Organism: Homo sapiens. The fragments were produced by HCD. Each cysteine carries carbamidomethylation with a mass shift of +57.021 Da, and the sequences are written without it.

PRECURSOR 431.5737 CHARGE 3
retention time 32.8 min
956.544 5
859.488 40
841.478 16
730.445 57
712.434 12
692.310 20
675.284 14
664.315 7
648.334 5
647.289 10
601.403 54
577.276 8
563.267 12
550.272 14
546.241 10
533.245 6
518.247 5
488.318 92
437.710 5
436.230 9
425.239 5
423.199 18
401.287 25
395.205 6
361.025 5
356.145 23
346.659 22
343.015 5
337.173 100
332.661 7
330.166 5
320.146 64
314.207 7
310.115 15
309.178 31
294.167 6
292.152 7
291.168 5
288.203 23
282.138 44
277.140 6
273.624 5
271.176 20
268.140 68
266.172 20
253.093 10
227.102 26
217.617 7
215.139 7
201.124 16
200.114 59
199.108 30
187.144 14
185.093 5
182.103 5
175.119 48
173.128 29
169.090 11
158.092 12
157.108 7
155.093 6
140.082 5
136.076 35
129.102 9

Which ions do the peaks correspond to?
- 175.119: y1
- 288.203: y2
- 401.287: y3
- 488.318: y4
- 601.403: y5
- 730.445: y6
- 859.488: y7
- 956.544: y8
- 200.114: b1
- 337.173: b2
- 169.090: b2++
- 217.617: b3++
- 563.267: b4
- 282.138: b4++
- 692.310: b5
- 346.659: b5++
- 157.108: y1-H2O
- 158.092: y1-NH3
- 271.176: y2-NH3
- 712.434: y6-H2O
- 841.478: y7-H2O
- 320.146: b2-NH3
- 546.241: b4-NH3
- 273.624: b4-NH3++
- 675.284: b5-NH3
- 437.710: b7-H2O++
- 309.178: a2
- 664.315: a5
- 173.128: internal LS-CO
- 199.108: internal PE-CO
- 201.124: internal LS
- 227.102: internal PE
- 314.207: internal LSL
- 330.166: internal ELS
- 356.145: internal PEE

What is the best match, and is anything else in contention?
{"[+43.0058]-RHPEELSLLR": "very strong, 99%"}

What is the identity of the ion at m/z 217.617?
The signal at m/z 217.617 corresponds to b3++, namely the first 3 residues (RHP), charge 2+.

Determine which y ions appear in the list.
y1, y2, y3, y4, y5, y6, y7 and y8.